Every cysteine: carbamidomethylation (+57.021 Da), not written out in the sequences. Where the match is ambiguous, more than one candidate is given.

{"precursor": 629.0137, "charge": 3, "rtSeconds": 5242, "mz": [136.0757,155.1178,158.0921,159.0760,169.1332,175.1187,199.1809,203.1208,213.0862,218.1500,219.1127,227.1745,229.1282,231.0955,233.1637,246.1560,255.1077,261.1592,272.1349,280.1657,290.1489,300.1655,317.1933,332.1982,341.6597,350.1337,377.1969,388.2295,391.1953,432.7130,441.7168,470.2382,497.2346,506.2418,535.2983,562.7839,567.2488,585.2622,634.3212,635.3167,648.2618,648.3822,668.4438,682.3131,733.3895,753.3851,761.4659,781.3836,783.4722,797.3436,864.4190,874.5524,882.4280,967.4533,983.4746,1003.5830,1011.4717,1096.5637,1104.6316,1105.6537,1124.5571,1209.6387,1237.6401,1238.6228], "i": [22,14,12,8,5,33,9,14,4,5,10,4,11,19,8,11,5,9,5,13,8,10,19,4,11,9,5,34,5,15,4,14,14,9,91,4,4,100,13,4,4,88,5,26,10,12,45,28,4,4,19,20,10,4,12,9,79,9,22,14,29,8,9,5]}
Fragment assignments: 158.0921: y1-NH3; 175.1187: y1; 199.1809: internal LL-CO; 213.0862: internal DP; 219.1127: internal FA; 227.1745: internal LL; 229.1282: y2-NH3; 231.0955: internal TE; 233.1637: internal LF-CO; 246.1560: y2; 255.1077: b2-NH3; 261.1592: internal LF; 272.1349: b2; 290.1489: internal FAA; 300.1655: y3-NH3; 317.1933: y3; 332.1982: internal LFA; 341.6597: b6²⁺; 388.2295: y4; 391.1953: b7²⁺; 432.7130: b8-H2O²⁺; 441.7168: b8²⁺; 470.2382: b4; 497.2346: b9-H2O²⁺; 506.2418: b9²⁺; 535.2983: y5; 562.7839: b10²⁺; 567.2488: b5-H2O; 585.2622: b5; 648.3822: y6; 682.3131: b6; 753.3851: a7; 761.4659: y7; 781.3836: b7; 864.4190: b8-H2O; 874.5524: y8; 882.4280: b8; 983.4746: a9; 1003.5830: y9; 1011.4717: b9; 1096.5637: a10; 1104.6316: y10; 1124.5571: b10; 1209.6387: a11; 1237.6401: b11
Candidate sequences: {"DRPTDPVTELLLFAAAR": "99%"}
Chemical formula: C84H137N23O26
Error: +4.6 ppm
Explained intensity: 85%
Bonds covered: 14 of 16
Residues the ladder does not order: D1-R2, P3-T4

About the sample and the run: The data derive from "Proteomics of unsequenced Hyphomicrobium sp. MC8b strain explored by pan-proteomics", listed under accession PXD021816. Material from Hyphomicrobium sp. MC8b was analysed. Conditions of this sample: strain: MC8b; material: cells; medium: mineral minimal medium; time: exponential phase; genome: PRJEB40967. Digested with trypsin. The mass spectrometer used for acquisition was Q Exactive HF.